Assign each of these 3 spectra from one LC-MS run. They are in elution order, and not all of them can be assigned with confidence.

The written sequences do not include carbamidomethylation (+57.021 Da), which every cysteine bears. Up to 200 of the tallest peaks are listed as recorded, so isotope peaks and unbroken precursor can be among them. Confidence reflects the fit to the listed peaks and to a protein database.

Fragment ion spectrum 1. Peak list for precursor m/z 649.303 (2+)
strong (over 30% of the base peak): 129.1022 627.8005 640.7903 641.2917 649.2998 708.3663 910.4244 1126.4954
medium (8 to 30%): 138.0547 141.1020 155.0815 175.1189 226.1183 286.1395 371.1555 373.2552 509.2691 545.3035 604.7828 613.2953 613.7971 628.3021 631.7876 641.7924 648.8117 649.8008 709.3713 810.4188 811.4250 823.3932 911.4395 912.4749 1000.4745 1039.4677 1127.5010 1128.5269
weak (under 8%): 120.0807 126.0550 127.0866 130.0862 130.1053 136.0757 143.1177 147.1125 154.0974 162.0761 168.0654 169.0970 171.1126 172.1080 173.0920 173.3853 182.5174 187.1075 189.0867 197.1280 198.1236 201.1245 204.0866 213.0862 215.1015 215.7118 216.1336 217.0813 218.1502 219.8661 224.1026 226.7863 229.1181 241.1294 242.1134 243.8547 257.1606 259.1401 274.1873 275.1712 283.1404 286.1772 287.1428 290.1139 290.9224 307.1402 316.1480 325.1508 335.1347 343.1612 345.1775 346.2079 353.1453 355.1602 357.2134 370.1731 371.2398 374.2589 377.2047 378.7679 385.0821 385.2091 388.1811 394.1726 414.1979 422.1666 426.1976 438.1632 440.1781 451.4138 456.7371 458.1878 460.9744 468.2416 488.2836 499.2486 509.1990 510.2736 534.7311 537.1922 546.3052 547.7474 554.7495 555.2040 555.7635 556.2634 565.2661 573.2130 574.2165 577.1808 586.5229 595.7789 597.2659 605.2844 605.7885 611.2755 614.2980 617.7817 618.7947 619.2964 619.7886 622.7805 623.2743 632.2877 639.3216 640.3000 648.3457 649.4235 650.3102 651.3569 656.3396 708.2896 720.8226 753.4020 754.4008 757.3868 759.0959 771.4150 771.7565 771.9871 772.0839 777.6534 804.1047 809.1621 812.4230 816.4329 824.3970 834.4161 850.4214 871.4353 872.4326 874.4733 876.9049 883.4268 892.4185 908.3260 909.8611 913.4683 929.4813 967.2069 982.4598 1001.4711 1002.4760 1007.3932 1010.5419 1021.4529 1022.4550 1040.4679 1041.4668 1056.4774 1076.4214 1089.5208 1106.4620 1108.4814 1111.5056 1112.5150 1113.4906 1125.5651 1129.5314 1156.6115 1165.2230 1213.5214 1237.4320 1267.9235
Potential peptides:
1. [Carbamyl]-KSESDYGDVVR | 0.90
Modifications: carbamylation on the N-terminus
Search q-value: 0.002
Ions assigned: 136.08 [imm(Y)] | 172.11 [b1] | 175.12 [y1] | 187.11 [int DV-CO] | 189.09 [int SE-CO] | 215.10 [int DV] | 217.08 [int SE] | 241.13 [b2-H2O] | 242.11 [b2-NH3] | 257.16 [y2-NH3] | 259.14 [b2] | 274.19 [y2] | 370.17 [b3-H2O] | 371.16 [b3-NH3] | 373.26 [y3] | 374.26 [y3 13C] | 388.18 [b3] | 458.19 [b4-NH3] | 488.28 [y4] | 545.30 [y5] | 546.31 [y5 13C] | 554.75 [y10-H2O++] | 573.21 [b5-NH3] | 574.22 [b5-NH3 13C] | 640.30 [precursor-H2O++] | 640.79 [precursor-NH3++] | 641.29 [precursor-NH3++ 13C] | 641.79 [precursor-NH3++ 13C2] | 649.30 [precursor++] | 649.80 [precursor++ 13C] | 708.37 [y6] | 709.37 [y6 13C] | 823.39 [y7] | 824.40 [y7 13C] | 892.42 [y8-H2O] | 908.33 [b8-NH3] | 910.42 [y8] | 1007.39 [b9-NH3] | 1021.45 [y9-H2O] | 1022.46 [y9-H2O 13C] | 1039.47 [y9] | 1040.47 [y9 13C] | 1041.47 [y9 13C2] | 1106.46 [b10-NH3] | 1108.48 [y10-H2O] | 1126.50 [y10] | 1127.50 [y10 13C]

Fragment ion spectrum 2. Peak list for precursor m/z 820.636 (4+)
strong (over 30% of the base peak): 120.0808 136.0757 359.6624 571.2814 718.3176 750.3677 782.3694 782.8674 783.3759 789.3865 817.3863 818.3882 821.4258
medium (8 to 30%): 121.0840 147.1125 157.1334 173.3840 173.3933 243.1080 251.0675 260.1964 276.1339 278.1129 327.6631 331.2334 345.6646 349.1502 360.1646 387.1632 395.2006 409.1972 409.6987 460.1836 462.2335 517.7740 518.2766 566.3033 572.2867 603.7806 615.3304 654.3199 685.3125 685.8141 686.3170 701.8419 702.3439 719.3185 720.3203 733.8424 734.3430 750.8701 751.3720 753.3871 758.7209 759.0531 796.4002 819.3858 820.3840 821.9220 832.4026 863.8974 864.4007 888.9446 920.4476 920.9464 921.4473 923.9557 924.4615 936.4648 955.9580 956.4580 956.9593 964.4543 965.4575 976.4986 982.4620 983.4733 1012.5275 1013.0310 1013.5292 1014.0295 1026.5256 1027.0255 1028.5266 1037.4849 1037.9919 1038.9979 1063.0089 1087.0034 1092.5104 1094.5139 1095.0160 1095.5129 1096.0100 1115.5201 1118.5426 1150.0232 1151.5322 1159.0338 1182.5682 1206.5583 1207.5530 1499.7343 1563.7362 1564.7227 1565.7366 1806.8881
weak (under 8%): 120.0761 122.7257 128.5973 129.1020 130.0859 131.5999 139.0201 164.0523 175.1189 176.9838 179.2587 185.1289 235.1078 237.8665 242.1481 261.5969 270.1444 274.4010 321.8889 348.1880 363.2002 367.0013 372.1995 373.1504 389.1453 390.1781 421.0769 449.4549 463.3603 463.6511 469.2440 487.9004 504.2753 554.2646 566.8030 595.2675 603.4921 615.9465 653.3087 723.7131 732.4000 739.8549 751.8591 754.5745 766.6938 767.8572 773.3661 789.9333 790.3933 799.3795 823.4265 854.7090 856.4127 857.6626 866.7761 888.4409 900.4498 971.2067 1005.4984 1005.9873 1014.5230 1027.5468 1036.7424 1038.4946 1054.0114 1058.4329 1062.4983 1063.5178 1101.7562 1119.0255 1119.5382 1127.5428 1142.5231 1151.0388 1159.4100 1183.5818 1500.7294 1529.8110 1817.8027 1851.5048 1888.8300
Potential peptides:
1. DRDIAM[Oxidation]VFQNYALYPHMTVADNM[Dioxidation]GFALK | 0.50
2. DRDIAM[Oxidation]VFQNYALYPHM[Dioxidation]TVADNMGFALK | 0.35
Positional isomers that this scan does not fully resolve.
Ions assigned for the first candidate: 120.08 [imm(F)] | 121.08 [imm(F) 13C] | 129.10 [y1-H2O] | 130.09 [y1-NH3] | 136.08 [imm(Y)] | 147.11 [y1] | 157.13 [int IA-CO] | 185.13 [int IA] | 235.11 [int YA] | 243.11 [int QN] | 260.20 [y2] | 276.13 [int FQ] | 278.11 [int NY] | 331.23 [y3] | 349.15 [int NYA] | 359.66 [b6++] | 360.16 [b6++ 13C] | 387.16 [b3] | 390.18 [int FQN] | 409.20 [b7++] | 409.70 [b7++ 13C] | 462.23 [int NYAL] | 571.28 [b5] | 572.29 [b5 13C] | 595.27 [b10-NH3++] | 603.78 [b10++] | 654.32 [b6-CH4SO] | 685.31 [b11++] | 685.81 [b11++ 13C] | 686.32 [b11++ 13C2] | 718.32 [b6] | 719.32 [b6 13C] | 720.32 [b6 13C2] | 733.84 [y13++] | 734.34 [y13++ 13C] | 753.39 [b7-CH4SO] | 773.37 [y14-H2O++] | 782.37 [y14++] | 782.87 [y14++ 13C] | 783.38 [y14++ 13C2] | 789.39 [a7] | 790.39 [a7 13C] | 799.38 [b7-H2O] | 817.39 [b7] | 818.39 [b7 13C] | 819.39 [b7 13C2] | 820.38 [b7 13C3] | 863.90 [y15++] | 864.40 [y15++ 13C] | 900.45 [b8-CH4SO] | 920.45 [y16++] | 920.95 [y16++ 13C] | 921.45 [y16++ 13C2] | 936.46 [a8] | 955.96 [y17++] | 956.46 [y17++ 13C] | 956.96 [y17++ 13C2] | 964.45 [b8] | 965.46 [b8 13C] | 1037.48 [y18++] | 1037.99 [y18++ 13C] | 1038.49 [y18++ 13C2] | 1039.00 [y18++ 13C3] | 1092.51 [b9] | 1094.51 [y19++] | 1095.02 [y19++ 13C] | 1095.51 [y19++ 13C2] | 1096.01 [y19++ 13C3] | 1150.02 [y20-NH3++] | 1206.56 [b10] | 1207.55 [b10 13C] | 1563.74 [y14]

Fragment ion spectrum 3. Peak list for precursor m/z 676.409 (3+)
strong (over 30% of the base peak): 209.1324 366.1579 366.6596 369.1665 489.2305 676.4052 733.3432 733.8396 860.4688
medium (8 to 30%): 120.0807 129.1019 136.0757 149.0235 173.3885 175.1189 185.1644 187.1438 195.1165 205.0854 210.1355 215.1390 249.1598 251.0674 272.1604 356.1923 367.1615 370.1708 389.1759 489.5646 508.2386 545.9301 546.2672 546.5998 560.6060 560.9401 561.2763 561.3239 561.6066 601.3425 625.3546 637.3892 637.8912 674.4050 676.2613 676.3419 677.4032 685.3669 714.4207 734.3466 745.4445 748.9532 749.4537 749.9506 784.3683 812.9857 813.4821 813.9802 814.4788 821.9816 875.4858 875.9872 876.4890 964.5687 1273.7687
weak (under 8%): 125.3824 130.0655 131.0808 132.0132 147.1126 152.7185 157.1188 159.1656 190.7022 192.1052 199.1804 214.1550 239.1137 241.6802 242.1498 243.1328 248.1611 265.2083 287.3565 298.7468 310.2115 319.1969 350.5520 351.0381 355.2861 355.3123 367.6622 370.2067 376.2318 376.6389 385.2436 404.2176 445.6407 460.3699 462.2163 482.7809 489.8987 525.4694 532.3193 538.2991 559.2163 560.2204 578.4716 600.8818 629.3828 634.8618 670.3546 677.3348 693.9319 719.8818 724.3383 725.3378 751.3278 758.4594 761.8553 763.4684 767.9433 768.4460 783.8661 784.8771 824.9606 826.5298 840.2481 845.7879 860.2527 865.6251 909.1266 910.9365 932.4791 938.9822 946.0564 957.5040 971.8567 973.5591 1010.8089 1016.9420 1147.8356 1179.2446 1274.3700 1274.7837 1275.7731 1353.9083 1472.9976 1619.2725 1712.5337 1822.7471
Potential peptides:
1. SALLQQLPLVHLLAQNIR | 0.90
Modifications: none
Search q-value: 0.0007
Termini: one end was not made by the enzyme
Ions assigned: 131.08 [a2] | 175.12 [y1] | 272.16 [b3] | 385.24 [b4] | 482.78 [y8++] | 532.32 [y9++] | 601.34 [y5] | 637.39 [y11++] | 637.89 [y11++ 13C] | 676.41 [precursor+++] | 693.93 [y12++] | 714.42 [y6] | 749.45 [b14++] | 749.95 [b14++ 13C] | 813.48 [b15++] | 813.98 [b15++ 13C] | 814.48 [b15++ 13C2] | 821.98 [y14++] | 964.57 [b9] | 1273.77 [y11]

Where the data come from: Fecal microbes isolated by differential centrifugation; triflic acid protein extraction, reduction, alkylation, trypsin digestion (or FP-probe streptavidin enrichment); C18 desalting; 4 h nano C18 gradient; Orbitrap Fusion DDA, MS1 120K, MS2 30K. The sample: organism: human gut microbiota; material: fecal microbes (stool). Protease used: trypsin. Mass spectrometer Orbitrap Fusion, fragmentation HCD.